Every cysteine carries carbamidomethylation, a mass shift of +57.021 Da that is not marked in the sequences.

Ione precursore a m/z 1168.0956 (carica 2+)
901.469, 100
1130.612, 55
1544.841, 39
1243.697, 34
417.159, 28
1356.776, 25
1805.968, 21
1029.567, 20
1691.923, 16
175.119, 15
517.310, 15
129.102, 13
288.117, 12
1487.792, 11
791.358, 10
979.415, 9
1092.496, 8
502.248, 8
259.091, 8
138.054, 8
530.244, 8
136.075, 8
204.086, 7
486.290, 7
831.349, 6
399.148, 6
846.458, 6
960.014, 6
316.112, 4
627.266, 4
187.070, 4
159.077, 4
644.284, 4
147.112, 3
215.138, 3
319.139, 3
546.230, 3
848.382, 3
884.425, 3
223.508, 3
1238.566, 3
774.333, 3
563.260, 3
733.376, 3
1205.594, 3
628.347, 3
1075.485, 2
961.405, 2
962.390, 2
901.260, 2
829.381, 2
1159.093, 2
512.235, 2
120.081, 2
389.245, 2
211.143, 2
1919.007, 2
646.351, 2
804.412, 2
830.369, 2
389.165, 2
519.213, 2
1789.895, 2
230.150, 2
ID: TGEEINFGMLITKPASEGATLR
Probability correct: 99%
PTMs: none
Chemical formula: C101H167N27O34S
Backbone bonds with an ion: 18 of 21
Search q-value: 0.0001
Taxon: Mus musculus
Order taken from the database: T1-G2, G18-A19, T20-L21
Fragment assignments: {"120.081": "imm. F", "159.077": "b2", "175.119": "y1", "187.070": "int(GE)", "215.138": "int(IT)", "230.150": "int(TK)", "259.091": "int(EE)", "288.117": "b3", "316.112": "int(GEE)", "319.139": "int(NFG)", "389.165": "a4", "389.245": "y3", "399.148": "b4-H2O", "417.159": "b4", "502.248": "a5", "512.235": "b5-H2O", "517.310": "y5", "530.244": "b5", "627.266": "b6-NH3", "628.347": "y6-H2O", "644.284": "b6", "646.351": "y6", "733.376": "y7", "774.333": "b7-NH3", "791.358": "b7", "804.412": "y8", "830.369": "b8-H2O", "831.349": "b8-NH3", "846.458": "y16 2+", "848.382": "b8", "901.469": "y9", "960.014": "y18 2+", "961.405": "b9-H2O", "962.390": "b9-NH3", "979.415": "b9", "1029.567": "y10", "1075.485": "b10-NH3", "1092.496": "b10", "1130.612": "y11", "1159.093": "p-H2O 2+", "1205.594": "b11", "1243.697": "y12", "1356.776": "y13", "1544.841": "y15", "1691.923": "y16", "1805.968": "y17", "1919.007": "y18"}

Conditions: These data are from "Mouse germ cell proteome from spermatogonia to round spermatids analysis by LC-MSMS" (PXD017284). The sample derives from Mus musculus. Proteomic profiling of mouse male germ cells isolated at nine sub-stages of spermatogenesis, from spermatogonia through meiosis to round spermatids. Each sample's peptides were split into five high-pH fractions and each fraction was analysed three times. Experimental condition: material: male germ cells; fraction: fraction 3. The proteins underwent trypsin digestion. The fragmentation method was HCD, and the measurements were made on Q Exactive HF.